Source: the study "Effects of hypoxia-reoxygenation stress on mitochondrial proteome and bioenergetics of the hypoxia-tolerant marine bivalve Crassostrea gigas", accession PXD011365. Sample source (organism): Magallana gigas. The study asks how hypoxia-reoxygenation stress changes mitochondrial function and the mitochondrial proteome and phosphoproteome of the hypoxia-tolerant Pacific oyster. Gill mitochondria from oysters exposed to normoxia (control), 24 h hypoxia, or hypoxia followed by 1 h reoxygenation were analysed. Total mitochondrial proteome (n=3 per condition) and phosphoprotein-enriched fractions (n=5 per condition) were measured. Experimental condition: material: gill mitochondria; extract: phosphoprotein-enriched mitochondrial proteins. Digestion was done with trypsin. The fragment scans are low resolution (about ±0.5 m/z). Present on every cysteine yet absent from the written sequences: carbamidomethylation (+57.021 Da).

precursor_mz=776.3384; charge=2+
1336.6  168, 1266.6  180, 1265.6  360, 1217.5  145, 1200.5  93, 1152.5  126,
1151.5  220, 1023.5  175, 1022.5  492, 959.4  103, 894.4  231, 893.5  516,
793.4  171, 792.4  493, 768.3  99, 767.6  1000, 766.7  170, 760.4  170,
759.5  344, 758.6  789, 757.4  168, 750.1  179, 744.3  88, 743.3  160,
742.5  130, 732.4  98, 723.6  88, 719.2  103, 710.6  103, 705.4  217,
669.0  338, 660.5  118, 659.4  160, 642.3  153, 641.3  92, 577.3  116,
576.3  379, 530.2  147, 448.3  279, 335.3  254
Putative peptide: NTANEETSEQLCR
How sure: confident
Mods: only the fixed ones | Elemental formula: C59H98N20O27S | Calculated monoisotopic mass: 1550.6631 Da | Intensity explained: 75% | Bonds covered: 10 of 12 | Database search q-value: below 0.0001
Fragment ions:
767.6: precursor-H2O²⁺
893.5: y7
792.4: y6
1022.5: y8
576.3: y4
1265.6: y10
669.0: y11²⁺
448.3: y3
335.3: y2
894.4: y7 iso1
1151.5: y9
705.4: y5
1266.6: y10 iso1
1023.5: y8 iso1
793.4: y6 iso1
760.4: b7
1336.6: y11
743.3: b7-NH3
659.4: b6
642.3: b6-NH3
530.2: b5
1217.5: b11
1152.5: y9 iso1
577.3: y4 iso1
959.4: b9-NH3
1200.5: b11-NH3
641.3: b6-H2O
744.3: b7-NH3 iso1